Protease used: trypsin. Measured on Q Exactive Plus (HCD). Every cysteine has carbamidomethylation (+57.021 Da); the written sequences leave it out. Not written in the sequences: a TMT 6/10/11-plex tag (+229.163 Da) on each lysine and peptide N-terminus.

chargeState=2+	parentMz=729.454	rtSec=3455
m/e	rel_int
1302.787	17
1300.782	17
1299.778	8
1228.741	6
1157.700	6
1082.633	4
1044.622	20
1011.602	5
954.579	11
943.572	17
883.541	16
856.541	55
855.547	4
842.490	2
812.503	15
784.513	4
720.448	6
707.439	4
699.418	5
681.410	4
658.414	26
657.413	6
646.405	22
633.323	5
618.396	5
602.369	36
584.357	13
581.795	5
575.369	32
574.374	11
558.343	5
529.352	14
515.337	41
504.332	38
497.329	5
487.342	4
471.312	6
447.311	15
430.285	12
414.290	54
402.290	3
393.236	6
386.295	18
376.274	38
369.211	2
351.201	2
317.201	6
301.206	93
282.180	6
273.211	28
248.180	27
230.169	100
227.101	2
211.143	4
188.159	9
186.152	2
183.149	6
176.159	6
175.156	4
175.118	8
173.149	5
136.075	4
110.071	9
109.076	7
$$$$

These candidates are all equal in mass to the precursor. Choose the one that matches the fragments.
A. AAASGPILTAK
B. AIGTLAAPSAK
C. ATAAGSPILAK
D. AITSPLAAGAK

AITSPLAAGAK, candidate D.

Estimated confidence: near certain
Explained peaks: {"183.149": "int PL-CO", "211.143": "int PL", "230.169": "tag ion", "273.211": "a1", "282.180": "int PLA", "301.206": "b1", "369.211": "int SPLA", "376.274": "y1", "386.295": "a2", "414.290": "b2", "430.285": "y2-NH3", "447.311": "y2", "487.342": "a3", "497.329": "b3-H2O", "504.332": "y3", "515.337": "b3", "558.343": "y4-NH3", "574.374": "a4", "575.369": "y4", "584.357": "b4-H2O", "602.369": "b4", "646.405": "y5", "681.410": "b5-H2O", "699.418": "b5", "720.448": "precursor-H2O^2+", "784.513": "a6", "812.503": "b6", "855.547": "a7", "856.541": "y7", "883.541": "b7", "943.572": "y8", "954.579": "b8", "1011.602": "b9", "1044.622": "y9", "1082.633": "b10", "1157.700": "y10"}